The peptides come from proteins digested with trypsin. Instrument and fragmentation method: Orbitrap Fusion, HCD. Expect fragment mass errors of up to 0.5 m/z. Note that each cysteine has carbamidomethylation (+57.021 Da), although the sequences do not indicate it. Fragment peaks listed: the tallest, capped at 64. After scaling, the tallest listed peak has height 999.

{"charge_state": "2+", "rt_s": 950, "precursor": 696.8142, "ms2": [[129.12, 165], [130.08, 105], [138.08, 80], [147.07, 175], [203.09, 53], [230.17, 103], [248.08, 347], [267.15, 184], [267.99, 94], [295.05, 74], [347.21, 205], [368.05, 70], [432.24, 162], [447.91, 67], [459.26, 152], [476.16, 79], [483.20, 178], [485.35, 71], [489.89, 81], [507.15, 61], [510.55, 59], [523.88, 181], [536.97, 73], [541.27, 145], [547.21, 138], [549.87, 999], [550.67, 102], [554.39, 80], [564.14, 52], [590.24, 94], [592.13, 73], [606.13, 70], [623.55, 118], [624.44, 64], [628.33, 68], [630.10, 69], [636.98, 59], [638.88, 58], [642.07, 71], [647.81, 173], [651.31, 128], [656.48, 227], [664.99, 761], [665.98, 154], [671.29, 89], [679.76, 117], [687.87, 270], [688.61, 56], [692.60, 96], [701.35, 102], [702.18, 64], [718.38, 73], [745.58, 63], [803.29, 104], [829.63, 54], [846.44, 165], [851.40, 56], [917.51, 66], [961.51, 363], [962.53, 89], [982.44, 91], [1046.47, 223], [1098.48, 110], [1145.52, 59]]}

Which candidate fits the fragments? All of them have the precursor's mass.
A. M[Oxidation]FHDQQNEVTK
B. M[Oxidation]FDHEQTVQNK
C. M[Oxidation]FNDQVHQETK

A - M[Oxidation]FHDQQNEVTK.

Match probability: 99%
Identified fragments: 147.07 [y1]; 248.08 [y2]; 347.21 [y3]; 476.16 [y4]; 590.24 [y5]; 718.38 [y6]; 846.44 [y7]; 961.51 [y8]; 1098.48 [y9]; 549.87 [y9++]; 623.55 [y10++]; 295.05 [b2]; 432.24 [b3]; 547.21 [b4]; 803.29 [b6]; 917.51 [b7]; 1046.47 [b8]; 523.88 [b8++]; 1145.52 [b9]; 129.12 [y1-H2O]; 230.17 [y2-H2O]; 701.35 [y6-NH3]; 267.15 [a2]; 459.26 [y4-NH3 or b7++]; 687.87 [precursor-H2O++]; 962.53 [y8 iso1]